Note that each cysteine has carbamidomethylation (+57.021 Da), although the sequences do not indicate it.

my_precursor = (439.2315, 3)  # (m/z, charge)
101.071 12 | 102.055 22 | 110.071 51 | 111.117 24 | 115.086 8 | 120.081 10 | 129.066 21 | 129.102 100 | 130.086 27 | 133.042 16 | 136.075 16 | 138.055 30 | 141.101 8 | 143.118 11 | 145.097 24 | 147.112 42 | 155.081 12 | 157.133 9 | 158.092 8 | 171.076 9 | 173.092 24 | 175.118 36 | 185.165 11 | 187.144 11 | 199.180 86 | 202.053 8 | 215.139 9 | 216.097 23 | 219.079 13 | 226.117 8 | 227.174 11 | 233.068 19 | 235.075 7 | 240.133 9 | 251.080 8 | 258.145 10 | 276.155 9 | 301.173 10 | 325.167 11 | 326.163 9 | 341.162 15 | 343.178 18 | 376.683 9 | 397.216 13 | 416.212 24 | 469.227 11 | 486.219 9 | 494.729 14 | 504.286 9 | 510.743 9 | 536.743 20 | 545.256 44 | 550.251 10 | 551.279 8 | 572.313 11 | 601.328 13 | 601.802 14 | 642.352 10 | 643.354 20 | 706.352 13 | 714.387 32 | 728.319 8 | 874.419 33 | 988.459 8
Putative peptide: IITNCAARPGDK
Match confidence: high
Mods: only the fixed ones | Elemental formula: C54H94N18O18S | Calculated monoisotopic mass: 1314.6714 Da | Share of listed intensity explained: 44% | Measured neutral mass: 1314.673 Da
Peak labels: 129.102 y1-H2O | 130.086 y1-NH3 | 133.042 immonium C(cam) | 147.112 y1 | 199.180 a2 | 227.174 b2 | 416.212 y4 | 486.219 y9-NH3^2+ | 494.729 y9^2+ | 536.743 y10-NH3^2+ | 545.256 y10^2+ | 572.313 y5 | 601.802 y11^2+ | 643.354 y6 | 714.387 y7 | 874.419 y8 | 988.459 y9

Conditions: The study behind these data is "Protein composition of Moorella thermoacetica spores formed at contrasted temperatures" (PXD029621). Origin (species): Moorella thermoacetica ATCC 39073. Spores lysed by bead beating, proteins given a short SDS-PAGE migration and in-gel trypsin digestion; nanoLC C18 75-min gradient on a Q Exactive Plus, data-dependent HCD, label-free spectral counting. Recorded for this sample: strain: ATCC 39073; material: spores; treatment: sporulation at 55 °C; medium: meat liver agar; extract: total spore protein extract. Digestion: trypsin. Note that the data were acquired on Exactive Plus with HCD fragmentation.